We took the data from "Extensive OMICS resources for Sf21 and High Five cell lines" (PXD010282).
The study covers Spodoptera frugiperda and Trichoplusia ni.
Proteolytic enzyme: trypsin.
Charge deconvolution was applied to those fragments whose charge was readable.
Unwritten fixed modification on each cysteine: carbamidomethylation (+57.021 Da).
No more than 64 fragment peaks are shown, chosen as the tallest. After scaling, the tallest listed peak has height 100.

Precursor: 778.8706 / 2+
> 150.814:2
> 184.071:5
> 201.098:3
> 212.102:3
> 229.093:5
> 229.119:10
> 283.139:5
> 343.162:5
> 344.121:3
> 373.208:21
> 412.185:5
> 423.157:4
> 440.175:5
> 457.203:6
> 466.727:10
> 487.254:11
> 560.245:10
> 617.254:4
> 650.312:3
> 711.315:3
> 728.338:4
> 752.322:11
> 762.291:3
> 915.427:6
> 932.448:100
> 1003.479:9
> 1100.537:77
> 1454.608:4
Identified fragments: y3 +PEK (373.208), y4 +N (487.254), y5 +Y (650.312), y8 +PNA (932.448), y8^2 (466.727), y9 +A (1003.479), y10 +P (1100.537), b2 +ID (229.119), b3 +N (343.162), b4 +N (457.203), y8-NH3 (915.427), b4-NH3 (440.175), NN-CO internal (201.098), NP internal (212.102), NN internal (229.093), NPA internal (283.139), DNN internal (344.121), PNAYN internal (560.245)
Proposed peptide: IDNNPAPNAYNPEK
Certainty: 99%
Molecular formula: C67H101N19O24
Theoretical neutral mass: 1555.7267 Da
Cleavages seen: 8 of 13
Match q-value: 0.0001
Protein match: Uncharacterized protein LOC113508408 isoform X1 (LOC113508408, A0A7E5X3K0)
Residues: 889-902
Protein's organism: Trichoplusia ni
Observed mass: 1555.727 Da
Stretches of unproven order: I1-D2, P7-A9, P12-K14